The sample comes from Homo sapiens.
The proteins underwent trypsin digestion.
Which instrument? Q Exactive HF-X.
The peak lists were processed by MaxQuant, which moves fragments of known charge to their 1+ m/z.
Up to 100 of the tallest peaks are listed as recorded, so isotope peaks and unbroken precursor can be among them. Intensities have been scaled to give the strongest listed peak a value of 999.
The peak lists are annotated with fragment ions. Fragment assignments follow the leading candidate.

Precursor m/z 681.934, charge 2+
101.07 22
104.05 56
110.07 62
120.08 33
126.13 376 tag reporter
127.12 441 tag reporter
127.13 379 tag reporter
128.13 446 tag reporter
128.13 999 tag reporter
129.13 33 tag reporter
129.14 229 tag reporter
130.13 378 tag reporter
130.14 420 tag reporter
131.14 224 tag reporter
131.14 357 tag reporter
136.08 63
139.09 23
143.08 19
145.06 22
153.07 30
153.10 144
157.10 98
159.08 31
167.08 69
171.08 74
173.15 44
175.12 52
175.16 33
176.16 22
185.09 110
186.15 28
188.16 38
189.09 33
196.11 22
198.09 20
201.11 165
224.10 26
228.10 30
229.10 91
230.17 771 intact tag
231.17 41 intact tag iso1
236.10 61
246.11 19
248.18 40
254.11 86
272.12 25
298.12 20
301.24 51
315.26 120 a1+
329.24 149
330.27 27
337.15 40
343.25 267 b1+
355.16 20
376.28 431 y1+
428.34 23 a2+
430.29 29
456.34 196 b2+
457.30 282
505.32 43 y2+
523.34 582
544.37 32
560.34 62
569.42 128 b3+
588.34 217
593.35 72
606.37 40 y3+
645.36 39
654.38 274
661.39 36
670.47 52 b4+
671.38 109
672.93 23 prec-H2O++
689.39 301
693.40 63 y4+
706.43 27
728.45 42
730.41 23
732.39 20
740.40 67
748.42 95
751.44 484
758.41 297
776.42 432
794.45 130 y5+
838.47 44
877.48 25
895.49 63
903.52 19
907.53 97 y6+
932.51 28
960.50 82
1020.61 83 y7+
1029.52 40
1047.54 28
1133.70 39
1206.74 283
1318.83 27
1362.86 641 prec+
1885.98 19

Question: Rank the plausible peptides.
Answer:
1. [+229.1629]-LLLTSTEK[+229.1629] (confident, 99%)

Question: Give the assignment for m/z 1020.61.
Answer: m/z 1020.61 is y7+: the last 7 residues (LLTSTEK), charge 1+.